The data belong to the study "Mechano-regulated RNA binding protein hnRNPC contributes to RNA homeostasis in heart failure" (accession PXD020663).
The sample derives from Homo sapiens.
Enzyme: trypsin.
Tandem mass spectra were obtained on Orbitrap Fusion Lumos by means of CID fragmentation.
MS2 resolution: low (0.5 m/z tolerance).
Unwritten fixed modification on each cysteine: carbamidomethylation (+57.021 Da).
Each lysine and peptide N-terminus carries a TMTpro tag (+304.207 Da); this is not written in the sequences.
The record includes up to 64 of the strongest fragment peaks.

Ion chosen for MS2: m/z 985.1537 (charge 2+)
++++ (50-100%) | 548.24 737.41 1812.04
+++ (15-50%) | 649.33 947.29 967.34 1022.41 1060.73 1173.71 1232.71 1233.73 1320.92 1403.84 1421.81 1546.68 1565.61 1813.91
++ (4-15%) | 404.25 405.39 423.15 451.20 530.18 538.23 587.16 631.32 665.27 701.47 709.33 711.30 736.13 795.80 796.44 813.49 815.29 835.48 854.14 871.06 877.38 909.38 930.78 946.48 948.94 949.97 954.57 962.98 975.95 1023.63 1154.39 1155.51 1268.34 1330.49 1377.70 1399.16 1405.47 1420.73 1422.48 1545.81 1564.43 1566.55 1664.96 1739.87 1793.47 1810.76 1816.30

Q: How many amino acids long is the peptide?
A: Its length is 9 residues.

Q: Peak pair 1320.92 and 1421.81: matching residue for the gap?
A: The step is 100.89; threonine (T) has residue mass 101.05 and matches it.

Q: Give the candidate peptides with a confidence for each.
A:
  KPLIIFTPK [99%]

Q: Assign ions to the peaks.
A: 548.24 y2 | 737.41 b1 | 1232.71 y8 | 1421.81 b7 | 1060.73 b4 | 649.33 y3 | 1173.71 b5 | 1320.92 b6 | 1022.41 y6 | 1403.84 b7-H2O | 1233.73 y8 iso1 | 909.38 y5 | 451.20 y1 | 796.44 y4 | 975.95 parent-H2O^2 | 631.32 y3-H2O | 709.33 a1 | 530.18 y2-H2O

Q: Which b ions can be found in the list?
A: b1, b4, b5, b6 and b7.

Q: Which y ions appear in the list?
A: y1, y2, y3, y4, y5, y6 and y8.

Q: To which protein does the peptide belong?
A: 2-oxoglutarate dehydrogenase-like, mitochondrial (OGDHL, Q9ULD0), residues 838 to 846; number of other genes with the same peptide: 1.